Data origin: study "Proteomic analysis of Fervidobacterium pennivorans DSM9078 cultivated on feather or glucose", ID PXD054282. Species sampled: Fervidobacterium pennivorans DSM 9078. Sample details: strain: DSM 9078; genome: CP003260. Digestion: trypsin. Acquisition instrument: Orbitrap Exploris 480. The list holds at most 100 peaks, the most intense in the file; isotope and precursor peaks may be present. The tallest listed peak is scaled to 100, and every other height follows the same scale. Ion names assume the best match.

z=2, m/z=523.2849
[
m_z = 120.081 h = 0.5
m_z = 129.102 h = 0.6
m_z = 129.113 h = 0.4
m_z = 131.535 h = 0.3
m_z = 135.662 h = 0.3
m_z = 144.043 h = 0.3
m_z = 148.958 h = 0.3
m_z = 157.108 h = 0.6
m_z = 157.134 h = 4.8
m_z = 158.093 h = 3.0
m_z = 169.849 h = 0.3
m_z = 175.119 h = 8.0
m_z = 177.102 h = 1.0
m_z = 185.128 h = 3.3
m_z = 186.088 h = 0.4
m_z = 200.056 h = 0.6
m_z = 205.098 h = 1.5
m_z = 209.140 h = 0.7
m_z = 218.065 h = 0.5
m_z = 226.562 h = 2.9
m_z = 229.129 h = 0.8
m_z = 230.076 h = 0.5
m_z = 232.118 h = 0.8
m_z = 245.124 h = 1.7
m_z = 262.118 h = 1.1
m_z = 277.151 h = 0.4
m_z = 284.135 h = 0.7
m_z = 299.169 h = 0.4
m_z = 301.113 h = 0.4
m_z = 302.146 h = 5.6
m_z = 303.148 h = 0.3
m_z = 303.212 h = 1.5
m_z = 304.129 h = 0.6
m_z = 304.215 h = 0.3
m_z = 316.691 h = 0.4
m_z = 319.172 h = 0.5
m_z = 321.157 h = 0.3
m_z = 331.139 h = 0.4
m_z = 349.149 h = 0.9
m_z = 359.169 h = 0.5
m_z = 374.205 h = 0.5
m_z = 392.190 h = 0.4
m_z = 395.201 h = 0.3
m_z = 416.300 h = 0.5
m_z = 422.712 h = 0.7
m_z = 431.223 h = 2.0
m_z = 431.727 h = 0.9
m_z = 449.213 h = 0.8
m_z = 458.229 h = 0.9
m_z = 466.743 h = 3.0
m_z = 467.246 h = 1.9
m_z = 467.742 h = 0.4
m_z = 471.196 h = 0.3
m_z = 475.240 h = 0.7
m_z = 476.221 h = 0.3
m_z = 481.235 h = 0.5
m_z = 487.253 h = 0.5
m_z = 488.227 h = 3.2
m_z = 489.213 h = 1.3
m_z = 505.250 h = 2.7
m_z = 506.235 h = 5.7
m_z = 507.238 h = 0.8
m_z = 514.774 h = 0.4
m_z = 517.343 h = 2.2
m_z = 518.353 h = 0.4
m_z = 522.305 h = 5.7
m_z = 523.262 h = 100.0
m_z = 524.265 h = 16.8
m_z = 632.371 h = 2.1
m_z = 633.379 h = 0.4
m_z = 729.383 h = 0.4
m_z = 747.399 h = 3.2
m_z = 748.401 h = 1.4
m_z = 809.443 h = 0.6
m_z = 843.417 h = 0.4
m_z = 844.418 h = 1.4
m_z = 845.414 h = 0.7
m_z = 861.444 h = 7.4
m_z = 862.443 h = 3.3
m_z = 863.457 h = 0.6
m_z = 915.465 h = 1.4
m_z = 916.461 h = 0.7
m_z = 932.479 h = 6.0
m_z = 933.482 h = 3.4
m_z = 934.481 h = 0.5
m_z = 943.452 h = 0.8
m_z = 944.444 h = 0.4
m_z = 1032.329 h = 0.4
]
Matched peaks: 175.119 [y1], 303.212 [y2], 416.300 [y3], 517.343 [y4], 632.371 [y5], 316.691 [y5^2], 747.399 [y6], 374.205 [y6^2], 861.444 [y7], 431.223 [y7^2], 932.479 [y8], 466.743 [y8^2], 185.128 [b2], 299.169 [b3], 157.108 [y1-18], 158.093 [y1-17], 729.383 [y6-18], 843.417 [y7-18], 844.418 [y7-17], 422.712 [y7-17^2], 915.465 [y8-17], 458.229 [y8-17^2], 157.134 [a2], 514.774 [p-17^2], 186.088 [internal AN], 230.076 [internal ND], 301.113 [internal AND], 129.113 [immonium R], 304.215 [y2 iso1], 431.727 [y7^2 iso1], 467.246 [y8^2 iso1], 633.379 [y5 iso1], 748.401 [y6 iso1], 845.414 [y7-17 iso1], 862.443 [y7 iso1], 916.461 [y8-17 iso1], 933.482 [y8 iso1], 934.481 [y8 iso2]
Putative peptide: IANDDTIKR, 99%
Elemental formula: C43H76N14O16; Error: -1.1 ppm; Explained intensity: 29%; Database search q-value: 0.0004; Protein: Lysine--tRNA ligase (lysS, H9UDF1); Peptide ends: one end was not made by the enzyme; Residues whose order the peaks leave open: none